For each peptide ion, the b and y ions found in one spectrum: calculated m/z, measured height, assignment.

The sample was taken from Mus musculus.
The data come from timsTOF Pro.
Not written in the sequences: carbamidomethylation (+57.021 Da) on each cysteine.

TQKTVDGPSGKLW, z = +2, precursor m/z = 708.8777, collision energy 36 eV
318.181 <26> <y2>
358.208 <12> <b3>
446.276 <45> <y3>
459.256 <50> <b4>
503.298 <36> <y4>
558.325 <28> <b5>
590.330 <56> <y5>
673.352 <78> <b6>
687.382 <42> <y6>
730.373 <45> <b7>
744.404 <100> <y7>
827.426 <44> <b8>
859.431 <38> <y8>
914.458 <19> <b9>
958.499 <16> <y9>
971.479 <24> <b10>
1059.547 <33> <y10>
1099.574 <23> <b11>

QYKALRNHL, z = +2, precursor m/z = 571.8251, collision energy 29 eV
383.204 <32> <y3>
491.261 <35> <b4>
539.305 <39> <y4>
604.345 <20> <b5>
652.389 <33> <y5>
723.426 <100> <y6>
760.446 <33> <b6>
851.521 <53> <y7>
874.489 <11> <b7>
1014.584 <22> <y8>

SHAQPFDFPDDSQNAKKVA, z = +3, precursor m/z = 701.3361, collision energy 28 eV
296.135 <32> <b3>
423.246 <88> <y8^2>
424.194 <100> <b4>
521.247 <58> <b5>
586.799 <46> <y11^2>
630.393 <39> <y6>
660.333 <61> <y12^2>
668.315 <28> <b6>
717.847 <24> <y13^2>
758.452 <20> <y7>
783.342 <57> <b7>
791.381 <53> <y14^2>
839.907 <50> <y15^2>
903.936 <47> <y16^2>
930.410 <50> <b8>
939.455 <58> <y17^2>
960.511 <58> <y9>
1075.538 <52> <y10>

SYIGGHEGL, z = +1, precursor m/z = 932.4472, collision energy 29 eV
455.225 <49> <y4>
478.230 <100> <b5>
512.246 <86> <y5>
569.268 <88> <y6>
615.289 <86> <b6>
682.352 <82> <y7>
744.331 <59> <b7>
801.353 <92> <b8>

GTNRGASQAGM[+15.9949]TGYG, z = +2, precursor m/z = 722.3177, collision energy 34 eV
397.172 <50> <y4>
429.220 <35> <b4>
544.207 <15> <y5>
557.279 <100> <b6>
601.229 <37> <y6>
644.311 <51> <b7>
672.266 <28> <y7>
772.370 <55> <b8>
800.324 <39> <y8>
843.407 <26> <b9>
887.356 <34> <y9>
900.428 <8> <b10>
1047.464 <19> <b11>

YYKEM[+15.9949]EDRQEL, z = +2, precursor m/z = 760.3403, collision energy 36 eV
327.134 <60> <b2>
389.203 <48> <y3>
455.229 <66> <b3>
545.304 <100> <y4>
584.271 <59> <b4>
660.331 <70> <y5>
731.307 <59> <b5>
789.374 <74> <y6>
860.349 <91> <b6>
936.409 <26> <y7>
975.376 <66> <b7>
1065.452 <58> <y8>

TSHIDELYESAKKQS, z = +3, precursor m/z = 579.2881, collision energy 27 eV
326.146 <63> <b3>
439.230 <33> <b4>
470.740 <63> <y8^2>
490.298 <47> <y4>
527.282 <55> <y9^2>
544.748 <100> <b9^2>
561.336 <53> <y5>
648.367 <25> <y6>
683.299 <55> <b6>
705.859 <64> <y12^2>
751.878 <62> <b13^2>
774.389 <75> <y13^2>
777.410 <38> <y7>
796.384 <86> <b7>
940.473 <16> <y8>
959.447 <64> <b8>
1088.490 <33> <b9>